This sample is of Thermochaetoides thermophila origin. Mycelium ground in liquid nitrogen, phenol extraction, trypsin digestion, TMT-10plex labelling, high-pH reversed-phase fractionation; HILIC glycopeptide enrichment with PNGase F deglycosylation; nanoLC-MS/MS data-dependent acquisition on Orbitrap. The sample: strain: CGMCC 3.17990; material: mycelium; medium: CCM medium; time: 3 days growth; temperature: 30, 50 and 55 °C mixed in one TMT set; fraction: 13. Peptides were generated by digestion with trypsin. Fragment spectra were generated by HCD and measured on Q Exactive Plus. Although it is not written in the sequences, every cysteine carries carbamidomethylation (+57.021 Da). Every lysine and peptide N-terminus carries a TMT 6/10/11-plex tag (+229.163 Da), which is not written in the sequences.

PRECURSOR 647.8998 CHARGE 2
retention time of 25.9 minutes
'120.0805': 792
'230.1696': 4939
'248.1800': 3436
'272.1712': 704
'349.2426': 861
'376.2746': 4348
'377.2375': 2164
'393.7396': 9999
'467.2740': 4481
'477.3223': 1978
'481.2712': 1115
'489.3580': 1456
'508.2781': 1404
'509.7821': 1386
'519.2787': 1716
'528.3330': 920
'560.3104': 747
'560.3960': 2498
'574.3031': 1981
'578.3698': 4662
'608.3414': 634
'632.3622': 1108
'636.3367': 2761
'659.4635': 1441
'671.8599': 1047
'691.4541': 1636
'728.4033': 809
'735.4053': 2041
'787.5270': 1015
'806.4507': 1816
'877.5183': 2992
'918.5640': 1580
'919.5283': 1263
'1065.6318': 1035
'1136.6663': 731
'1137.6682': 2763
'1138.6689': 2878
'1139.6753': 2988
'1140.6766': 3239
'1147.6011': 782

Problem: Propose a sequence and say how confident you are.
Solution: FMQVAIK
Confidence: almost certain

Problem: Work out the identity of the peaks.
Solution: 120.0805 imm. F, 230.1696 cleaved tag, 349.2426 a(1), 376.2746 y(1), 377.2375 b(1), 489.3580 y(2), 508.2781 b(2), 560.3960 y(3), 608.3414 a(3), 636.3367 b(3), 659.4635 y(4), 735.4053 b(4), 787.5270 y(5), 918.5640 y(6), 919.5283 b(6)

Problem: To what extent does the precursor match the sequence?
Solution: theoretical_mz=647.9015; error=-2.6 ppm.

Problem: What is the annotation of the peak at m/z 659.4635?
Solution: The peak at m/z 659.4635 comes from y(4), that is, the last 4 residues (VAIK), charge 1+.

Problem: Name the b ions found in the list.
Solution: b1, b2, b3, b4 and b6.

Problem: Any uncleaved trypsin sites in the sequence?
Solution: Zero missed sites.